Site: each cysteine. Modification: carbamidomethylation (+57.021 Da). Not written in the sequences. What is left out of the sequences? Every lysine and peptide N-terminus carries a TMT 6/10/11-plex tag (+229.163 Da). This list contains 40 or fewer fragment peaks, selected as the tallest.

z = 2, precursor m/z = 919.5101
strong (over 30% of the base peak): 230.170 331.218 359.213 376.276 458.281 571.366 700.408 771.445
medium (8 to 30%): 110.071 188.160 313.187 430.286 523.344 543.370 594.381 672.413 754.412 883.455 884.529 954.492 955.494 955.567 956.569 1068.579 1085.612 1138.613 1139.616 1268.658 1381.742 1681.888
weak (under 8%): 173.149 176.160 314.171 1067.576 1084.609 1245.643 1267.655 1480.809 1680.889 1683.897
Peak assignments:
mz,ion
376.276,y1 +K
523.344,y2 +F
594.381,y3 +A
754.412,y4 +C
883.455,y5 +E
954.492,y6 +A
1067.576,y7 +I
1138.613,y8 +A
1267.655,y9 +E
359.213,b1 +E
458.281,b2 +V
571.366,b3 +I
700.408,b4 +E
771.445,b5 +A
884.529,b6 +I
955.567,b7 +A
1084.609,b8 +E
331.218,a1
430.286,a2
543.370,a3
672.413,a4
314.171,internal-IEA
230.170,cleaved tag
955.494,y6 isotope
956.569,b7 isotope
Putative peptide: EVIEAIAECAFK (firm, 99%)
Molecular formula: C77[13C]8H138N16[15N]2O24S | Bond coverage: 11 of 11 | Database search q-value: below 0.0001 | Residues whose order the peaks leave open: none

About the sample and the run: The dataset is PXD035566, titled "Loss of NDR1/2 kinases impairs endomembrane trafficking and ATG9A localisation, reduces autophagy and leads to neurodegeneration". The analysed material came from Mus musculus. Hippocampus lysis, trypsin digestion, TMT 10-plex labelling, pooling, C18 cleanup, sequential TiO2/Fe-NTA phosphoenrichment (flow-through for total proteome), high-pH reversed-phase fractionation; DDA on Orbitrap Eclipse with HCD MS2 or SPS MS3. Experimental condition: strain: C57BL/6J background; material: hippocampus; time: postnatal day 20; extract: total proteome (phospho-enrichment flow-through), high-pH reversed-phase fraction; tmt mix: 5 control and 5 Ndr1/2 double knockout hippocampi; fraction: high-pH fraction 4. Digestion protease: trypsin. The instrument in this experiment was Orbitrap Eclipse; ions were fragmented by HCD.